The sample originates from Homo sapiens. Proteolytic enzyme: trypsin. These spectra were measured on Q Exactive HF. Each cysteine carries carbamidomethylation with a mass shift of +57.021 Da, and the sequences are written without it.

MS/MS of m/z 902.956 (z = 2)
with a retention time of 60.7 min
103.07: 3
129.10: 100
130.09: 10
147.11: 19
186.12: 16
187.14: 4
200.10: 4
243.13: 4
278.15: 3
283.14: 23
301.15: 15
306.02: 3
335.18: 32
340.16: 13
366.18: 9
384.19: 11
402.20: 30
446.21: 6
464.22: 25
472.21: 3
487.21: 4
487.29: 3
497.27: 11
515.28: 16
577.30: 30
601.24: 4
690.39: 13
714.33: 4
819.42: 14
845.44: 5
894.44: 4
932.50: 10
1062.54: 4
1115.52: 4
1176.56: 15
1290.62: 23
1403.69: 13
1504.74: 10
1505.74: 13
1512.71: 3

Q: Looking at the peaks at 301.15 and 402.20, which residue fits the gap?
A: The separation is 101.05, consistent with threonine (T) at residue mass 101.05.

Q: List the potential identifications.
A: DGKTLNDELEIIEGMK, confident, 99%

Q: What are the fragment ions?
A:
129.10: y1-18
130.09: y1-17
147.11: y1
186.12: GK internal
243.13: EL internal
278.15: y2
283.14: b3-18
301.15: b3
335.18: y3
384.19: b4-18
402.20: b4
446.21: y4-18
464.22: y4
472.21: LNDE internal
487.29: a5
497.27: b5-18
515.28: b5
577.30: y5
690.39: y6
819.42: y7
845.44: y15(2+)
894.44: parent-17(2+)
932.50: y8
1115.52: b10
1176.56: y10
1290.62: y11
1403.69: y12
1504.74: y13
1505.74: y13 M+1

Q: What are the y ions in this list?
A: y1, y2, y3, y4, y5, y6, y7, y8, y10, y11, y12, y13 and y15.

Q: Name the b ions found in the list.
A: b3, b4, b5 and b10.